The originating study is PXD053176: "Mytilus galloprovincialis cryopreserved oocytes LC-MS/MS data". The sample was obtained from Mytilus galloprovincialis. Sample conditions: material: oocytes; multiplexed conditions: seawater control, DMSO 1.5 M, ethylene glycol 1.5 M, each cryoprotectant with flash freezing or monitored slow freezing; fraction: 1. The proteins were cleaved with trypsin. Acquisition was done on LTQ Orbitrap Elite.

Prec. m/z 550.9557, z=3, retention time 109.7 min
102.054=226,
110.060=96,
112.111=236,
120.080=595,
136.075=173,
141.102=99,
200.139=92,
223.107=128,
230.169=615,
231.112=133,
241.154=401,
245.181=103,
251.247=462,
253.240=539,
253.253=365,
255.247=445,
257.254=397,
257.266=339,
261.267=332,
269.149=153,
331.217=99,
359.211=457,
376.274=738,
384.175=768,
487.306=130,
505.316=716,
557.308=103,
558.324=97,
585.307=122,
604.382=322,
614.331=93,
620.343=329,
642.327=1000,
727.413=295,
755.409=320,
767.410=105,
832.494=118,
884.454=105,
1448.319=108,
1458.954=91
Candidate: (tmt)-EPEGIEFDEK(tmt)
How sure: high
Modifications: a TMT 6/10/11-plex tag on the N-terminus and a TMT 6/10/11-plex tag on K10
Molecular formula: C68[13C]8H117N13[15N]2O25
Calculated mass: 1649.8554 Da
Precursor mass error: -6.1 ppm
Share of listed intensity explained: 50%
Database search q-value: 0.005
Taxon: Mytilus galloprovincialis
Precursor neutral mass: 1649.845 Da
Residues the ladder does not order: P2-E3
Explained peaks:
102.054=226 "immonium E",
110.060=96 "unassigned",
112.111=236 "unassigned",
120.080=595 "immonium F",
136.075=173 "unassigned",
141.102=99 "unassigned",
200.139=92 "unassigned",
223.107=128 "unassigned",
230.169=615 "intact tag",
231.112=133 "unassigned",
241.154=401 "unassigned",
245.181=103 "unassigned",
251.247=462 "unassigned",
253.240=539 "unassigned",
253.253=365 "unassigned",
255.247=445 "unassigned",
257.254=397 "unassigned",
257.266=339 "unassigned",
261.267=332 "unassigned",
269.149=153 "unassigned",
331.217=99 "a1",
359.211=457 "b1",
376.274=738 "y1",
384.175=768 "unassigned",
487.306=130 "y2-H2O",
505.316=716 "y2",
557.308=103 "a3",
558.324=97 "unassigned",
585.307=122 "b3",
604.382=322 "unassigned",
614.331=93 "a4",
620.343=329 "y3",
642.327=1000 "b4",
727.413=295 "a5",
755.409=320 "b5",
767.410=105 "y4",
832.494=118 "unassigned",
884.454=105 "b6",
1448.319=108 "unassigned",
1458.954=91 "unassigned"